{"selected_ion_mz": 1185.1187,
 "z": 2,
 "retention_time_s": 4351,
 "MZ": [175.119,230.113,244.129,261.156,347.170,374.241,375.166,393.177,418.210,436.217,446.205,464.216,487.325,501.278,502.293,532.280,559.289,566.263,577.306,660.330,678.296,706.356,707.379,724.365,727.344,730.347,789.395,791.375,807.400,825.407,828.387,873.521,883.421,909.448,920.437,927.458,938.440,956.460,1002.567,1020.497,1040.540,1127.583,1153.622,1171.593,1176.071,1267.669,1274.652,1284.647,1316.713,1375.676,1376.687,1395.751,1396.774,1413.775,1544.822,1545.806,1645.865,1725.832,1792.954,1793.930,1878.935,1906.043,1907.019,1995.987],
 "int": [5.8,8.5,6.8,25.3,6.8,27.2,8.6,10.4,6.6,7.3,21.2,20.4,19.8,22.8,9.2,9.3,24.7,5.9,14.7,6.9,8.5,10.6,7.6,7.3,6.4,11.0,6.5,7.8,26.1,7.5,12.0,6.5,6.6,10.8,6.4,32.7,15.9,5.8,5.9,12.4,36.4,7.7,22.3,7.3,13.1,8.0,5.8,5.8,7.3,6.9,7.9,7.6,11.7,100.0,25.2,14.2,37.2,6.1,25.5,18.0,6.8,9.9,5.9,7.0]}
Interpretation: AGTYALFTMPGEKEWTVILNK
Est. probability: 0.99
Could also be: none close
Molecular formula: C110H169N25O31S | Calculated monoisotopic mass: 2368.2137 Da | Error: +3.9 ppm | Explained intensity: 60% | Bonds covered: 13 of 20 | Precursor neutral mass: 2368.223 Da
Fragment matches:
m/z 230.11: b3
m/z 244.13: y2-NH3
m/z 261.16: y2
m/z 374.24: y3
m/z 375.17: b4-H2O
m/z 393.18: b4
m/z 436.22: a5
m/z 446.21: b5-H2O
m/z 464.22: b5
m/z 487.33: y4
m/z 559.29: b6-H2O
m/z 577.31: b6
m/z 706.36: b7-H2O
m/z 707.38: y12(2+)
m/z 724.37: b7
m/z 727.34: int PGEKEW
m/z 807.40: b8-H2O
m/z 825.41: b8
m/z 873.52: y7
m/z 883.42: b16-H2O(2+)
m/z 938.44: b9-H2O
m/z 956.46: b9
m/z 1002.57: y8
m/z 1316.71: y11
m/z 1395.75: y12-H2O
m/z 1396.77: y12-NH3
m/z 1413.78: y12
m/z 1544.82: y13
m/z 1645.87: y14
m/z 1792.95: y15
m/z 1906.04: y16
m/z 1995.99: b18

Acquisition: Sample: Maribacter sp. MAR_2009_72. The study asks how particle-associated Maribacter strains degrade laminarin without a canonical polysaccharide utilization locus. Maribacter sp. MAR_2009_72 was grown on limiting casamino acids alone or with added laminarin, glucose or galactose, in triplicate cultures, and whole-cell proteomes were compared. Conditions of this sample: strain: MAR_2009_72 (DSM 29384); material: cells; medium: HaHa_100V with 0.3 g/L casamino acids; treatment: galactose; dose: 2 g/L; time: harvest at OD600 0.25. Digestion: trypsin. The measurements used Q Exactive HF as the mass spectrometer and HCD for fragmentation.